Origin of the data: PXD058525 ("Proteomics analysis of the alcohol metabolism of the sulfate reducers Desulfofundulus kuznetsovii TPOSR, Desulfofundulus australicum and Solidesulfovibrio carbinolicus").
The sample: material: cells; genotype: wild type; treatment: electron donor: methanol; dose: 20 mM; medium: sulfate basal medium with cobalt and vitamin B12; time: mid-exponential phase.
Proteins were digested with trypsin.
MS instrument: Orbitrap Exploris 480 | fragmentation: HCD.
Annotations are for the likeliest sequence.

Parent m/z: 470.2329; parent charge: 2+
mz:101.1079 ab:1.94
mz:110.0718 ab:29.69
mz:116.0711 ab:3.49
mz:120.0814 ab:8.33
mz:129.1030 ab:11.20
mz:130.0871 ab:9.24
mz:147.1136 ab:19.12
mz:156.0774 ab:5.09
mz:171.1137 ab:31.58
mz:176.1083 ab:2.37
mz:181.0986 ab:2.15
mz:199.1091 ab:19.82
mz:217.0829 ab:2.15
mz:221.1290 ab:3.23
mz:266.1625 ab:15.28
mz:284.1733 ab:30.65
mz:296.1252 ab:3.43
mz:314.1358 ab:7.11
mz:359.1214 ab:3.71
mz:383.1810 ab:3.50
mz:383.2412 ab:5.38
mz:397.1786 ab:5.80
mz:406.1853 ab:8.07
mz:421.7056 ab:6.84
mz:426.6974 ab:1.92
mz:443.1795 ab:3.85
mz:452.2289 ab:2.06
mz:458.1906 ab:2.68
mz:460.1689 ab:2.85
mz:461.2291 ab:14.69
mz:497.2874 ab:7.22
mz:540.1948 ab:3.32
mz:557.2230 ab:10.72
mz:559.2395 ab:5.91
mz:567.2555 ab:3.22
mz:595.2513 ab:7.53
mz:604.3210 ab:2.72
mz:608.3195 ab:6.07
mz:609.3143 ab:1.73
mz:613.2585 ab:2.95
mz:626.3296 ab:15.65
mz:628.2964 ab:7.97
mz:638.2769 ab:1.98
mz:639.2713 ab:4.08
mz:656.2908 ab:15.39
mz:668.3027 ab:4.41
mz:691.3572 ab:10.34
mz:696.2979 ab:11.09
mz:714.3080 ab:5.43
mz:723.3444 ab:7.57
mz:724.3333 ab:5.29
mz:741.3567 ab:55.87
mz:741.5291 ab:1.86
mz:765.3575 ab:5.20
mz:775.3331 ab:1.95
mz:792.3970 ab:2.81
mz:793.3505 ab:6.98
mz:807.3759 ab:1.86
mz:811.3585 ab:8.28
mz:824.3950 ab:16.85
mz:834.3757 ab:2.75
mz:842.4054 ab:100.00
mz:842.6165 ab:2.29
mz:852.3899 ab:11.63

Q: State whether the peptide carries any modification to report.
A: None.

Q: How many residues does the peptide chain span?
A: The peptide has 8 residues.

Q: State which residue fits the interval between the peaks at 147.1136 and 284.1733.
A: Between the peaks lies a gap of 137.0597, matching histidine (H), for which the residue mass is 137.0589.

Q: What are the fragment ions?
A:
ion	m/z
y7	842.4054
y6	741.3567
a2	171.1137
y2	284.1733
immonium H	110.0718
b2	199.1091
y1	147.1136
y7-H2O	824.3950
y5	626.3296
b6	656.2908
y2-H2O	266.1625
parent-H2O(2+)	461.2291
y1-H2O	129.1030
b5	557.2230
y1-NH3	130.0871
a6	628.2964
y6-H2O	723.3444
y4	497.2874
b3	314.1358
b7	793.3505
y7(2+)	421.7056
y5-H2O	608.3195
b7(2+)	397.1786
y3	383.2412
y6-NH3	724.3333
a7	765.3575
b6-NH3	639.2713
b4	443.1795
int DEN	359.1214
b3-H2O	296.1252
b5-NH3	540.1948
int TDEN	460.1689
int DENV	458.1906
b2-H2O	181.0986
int TD	217.0829
b6-H2O	638.2769
immonium K	101.1079

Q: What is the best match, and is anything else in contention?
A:
- PTDENVHK	99%